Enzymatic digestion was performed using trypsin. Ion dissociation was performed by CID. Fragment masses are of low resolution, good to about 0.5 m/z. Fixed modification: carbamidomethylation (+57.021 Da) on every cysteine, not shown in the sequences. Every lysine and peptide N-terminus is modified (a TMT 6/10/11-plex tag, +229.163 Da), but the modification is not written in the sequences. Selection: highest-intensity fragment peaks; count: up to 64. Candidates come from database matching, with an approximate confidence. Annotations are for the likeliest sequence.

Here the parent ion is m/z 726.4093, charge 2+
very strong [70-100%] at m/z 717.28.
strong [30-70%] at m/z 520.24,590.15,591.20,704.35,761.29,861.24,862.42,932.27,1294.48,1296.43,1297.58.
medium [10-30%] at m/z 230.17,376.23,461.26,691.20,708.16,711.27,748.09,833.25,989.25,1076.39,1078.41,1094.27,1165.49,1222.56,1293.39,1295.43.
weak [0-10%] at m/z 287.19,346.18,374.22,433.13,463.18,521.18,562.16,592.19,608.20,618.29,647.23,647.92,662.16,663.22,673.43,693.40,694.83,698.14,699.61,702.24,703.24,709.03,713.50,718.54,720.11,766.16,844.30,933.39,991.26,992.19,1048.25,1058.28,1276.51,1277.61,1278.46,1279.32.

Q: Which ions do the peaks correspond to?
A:
y1 376.23
y2 463.18
y3 520.24
y4 591.20
y5 704.35
y6 761.29
y7 862.42
y9 1078.41
y10 1165.49
b1 287.19
b2 374.22
b3 461.26
b4 590.15
b5 691.20
b6 748.09
b7 861.24
b8 932.27
b9 989.25
b10 1076.39
a2 346.18
a3 433.13
a4 562.16
a5 663.22
prec-H2O^2 717.28
y3 isotope 521.18
y4 isotope 592.19
b8 isotope 933.39

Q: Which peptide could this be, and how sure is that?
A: GSSETGLAGSK
Confidence: secure, 99%

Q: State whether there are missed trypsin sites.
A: There are none.

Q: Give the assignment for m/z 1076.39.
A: m/z 1076.39 is identified as b10, representing the first 10 residues (GSSETGLAGS), charge 1+.